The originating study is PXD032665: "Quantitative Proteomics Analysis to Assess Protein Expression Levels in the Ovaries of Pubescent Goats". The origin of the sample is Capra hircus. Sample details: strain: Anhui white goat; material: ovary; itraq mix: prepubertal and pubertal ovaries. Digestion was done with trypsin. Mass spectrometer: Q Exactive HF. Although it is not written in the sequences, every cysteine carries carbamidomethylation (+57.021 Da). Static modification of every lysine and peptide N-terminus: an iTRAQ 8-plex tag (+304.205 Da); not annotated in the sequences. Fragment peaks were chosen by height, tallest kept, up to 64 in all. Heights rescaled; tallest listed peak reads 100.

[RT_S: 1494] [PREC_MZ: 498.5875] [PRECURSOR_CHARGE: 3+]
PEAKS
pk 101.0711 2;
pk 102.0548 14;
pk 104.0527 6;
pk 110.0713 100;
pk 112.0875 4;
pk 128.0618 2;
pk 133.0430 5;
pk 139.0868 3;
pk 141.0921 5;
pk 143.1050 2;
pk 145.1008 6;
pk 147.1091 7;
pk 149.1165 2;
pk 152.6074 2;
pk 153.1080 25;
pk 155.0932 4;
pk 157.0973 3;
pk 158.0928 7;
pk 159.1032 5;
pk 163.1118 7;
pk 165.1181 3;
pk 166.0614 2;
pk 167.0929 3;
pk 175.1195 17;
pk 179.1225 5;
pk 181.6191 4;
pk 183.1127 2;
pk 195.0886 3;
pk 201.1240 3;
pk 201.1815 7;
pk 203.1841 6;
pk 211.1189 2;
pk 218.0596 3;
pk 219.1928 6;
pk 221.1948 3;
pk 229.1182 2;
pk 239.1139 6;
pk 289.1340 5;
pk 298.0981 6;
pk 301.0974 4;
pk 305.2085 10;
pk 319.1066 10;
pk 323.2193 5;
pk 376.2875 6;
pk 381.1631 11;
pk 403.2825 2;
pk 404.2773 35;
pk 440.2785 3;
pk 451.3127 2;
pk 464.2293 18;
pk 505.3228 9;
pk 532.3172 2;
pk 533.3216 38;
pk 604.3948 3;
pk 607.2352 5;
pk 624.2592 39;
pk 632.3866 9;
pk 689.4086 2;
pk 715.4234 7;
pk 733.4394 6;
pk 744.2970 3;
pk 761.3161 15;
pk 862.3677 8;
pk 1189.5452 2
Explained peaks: 175.12 y1 +R, 464.23 y4 +GTM, 624.26 y5 +C, 761.32 y6 +H, 381.16 y6++, 862.37 y7 +T, 404.28 b1 +V, 533.32 b2 +E, 632.39 b3 +V, 733.44 b4 +T, 158.09 y1-NH3, 289.13 y2-NH3, 607.24 y5-NH3, 744.30 y6-NH3, 715.42 b4-H2O, 376.29 a1, 505.32 a2, 604.39 a3, 183.11 int(VT-H2O), 201.12 int(VT), 211.12 int(TH-CO), 218.06 int(CG), 229.12 int(EV), 239.11 int(TH), 298.10 int(HC), 301.10 int(CGT-H2O), 319.11 int(CGT), 102.05 immonium E, 104.05 immonium M, 110.07 immonium H, 112.09 immonium R-NH3, 133.04 immonium C(cam)
Matches:
  VEVTHCGTMR	near certain
PTMs: only the fixed ones
Formula: C54[13C]7H104N19[15N]O19S2
Calculated monoisotopic mass: 1492.7433 Da
Precursor mass error: -1.8 ppm
Backbone bonds with an ion: 7 of 9
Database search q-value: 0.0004
Order not shown by the fragments: G7-M9